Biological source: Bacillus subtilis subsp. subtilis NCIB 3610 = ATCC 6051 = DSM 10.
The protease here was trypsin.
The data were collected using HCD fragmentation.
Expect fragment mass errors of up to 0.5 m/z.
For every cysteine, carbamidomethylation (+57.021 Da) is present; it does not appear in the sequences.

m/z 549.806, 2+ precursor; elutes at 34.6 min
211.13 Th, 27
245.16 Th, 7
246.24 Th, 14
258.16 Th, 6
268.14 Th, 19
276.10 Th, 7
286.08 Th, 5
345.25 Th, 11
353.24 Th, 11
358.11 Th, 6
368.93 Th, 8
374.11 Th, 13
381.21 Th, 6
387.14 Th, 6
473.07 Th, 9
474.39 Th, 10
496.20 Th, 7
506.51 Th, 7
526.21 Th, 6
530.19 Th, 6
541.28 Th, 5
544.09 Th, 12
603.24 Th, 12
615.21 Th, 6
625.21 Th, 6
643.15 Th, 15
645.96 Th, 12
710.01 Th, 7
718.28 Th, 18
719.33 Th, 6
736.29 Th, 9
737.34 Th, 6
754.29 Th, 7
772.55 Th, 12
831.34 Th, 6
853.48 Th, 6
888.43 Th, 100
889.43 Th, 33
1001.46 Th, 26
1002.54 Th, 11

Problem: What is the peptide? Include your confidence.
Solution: PIGIDEEVVK (99%)

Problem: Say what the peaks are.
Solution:
  211.13 b2
  246.24 y2
  268.14 b3
  345.25 y3
  353.24 a4
  381.21 b4
  474.39 y4
  496.20 b5
  603.24 y5
  625.21 b6
  718.28 y6
  719.33 y6 isotope
  736.29 b7-H2O
  754.29 b7
  831.34 y7
  853.48 b8
  888.43 y8
  889.43 y8 isotope
  1001.46 y9
  1002.54 y9 isotope

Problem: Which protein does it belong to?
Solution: Sirohydrochlorin ferrochelatase (sirB, O34632), residues 102 to 111.